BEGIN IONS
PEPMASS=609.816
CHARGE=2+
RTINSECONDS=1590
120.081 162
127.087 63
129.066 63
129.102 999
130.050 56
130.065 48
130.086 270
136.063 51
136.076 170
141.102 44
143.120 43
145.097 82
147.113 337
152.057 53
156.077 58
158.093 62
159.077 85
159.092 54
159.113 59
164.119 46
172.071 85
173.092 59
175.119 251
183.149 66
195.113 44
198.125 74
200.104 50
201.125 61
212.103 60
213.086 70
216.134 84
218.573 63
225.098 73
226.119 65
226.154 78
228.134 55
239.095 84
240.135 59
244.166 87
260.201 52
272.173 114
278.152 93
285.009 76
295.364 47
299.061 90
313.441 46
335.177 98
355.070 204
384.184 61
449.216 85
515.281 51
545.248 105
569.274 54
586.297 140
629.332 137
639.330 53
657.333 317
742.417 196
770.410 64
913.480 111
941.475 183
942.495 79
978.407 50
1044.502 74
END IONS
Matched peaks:
129.102	y1-H2O
130.086	y1-NH3
147.113	y1
278.152	y2
335.177	y3
449.216	y4
569.274	b5-NH3
586.297	b5
629.332	a6
639.330	b6-H2O
657.333	b6
742.417	a7
770.410	b7
913.480	a9
941.475	b9
1044.502	y10-H2O
Putative IDs: {"RETAQAINGMK": "high"}
Chemical formula: C49H87N17O17S
Calculated mass: 1217.6187 Da
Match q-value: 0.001
Order taken from the database: R1-Q5

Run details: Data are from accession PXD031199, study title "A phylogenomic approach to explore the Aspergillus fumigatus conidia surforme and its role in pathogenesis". Recorded for this sample: material: conidial surface peptides (trypsin shaving); medium: potato dextrose agar. The proteins underwent trypsin digestion. MS used: Q Exactive HF.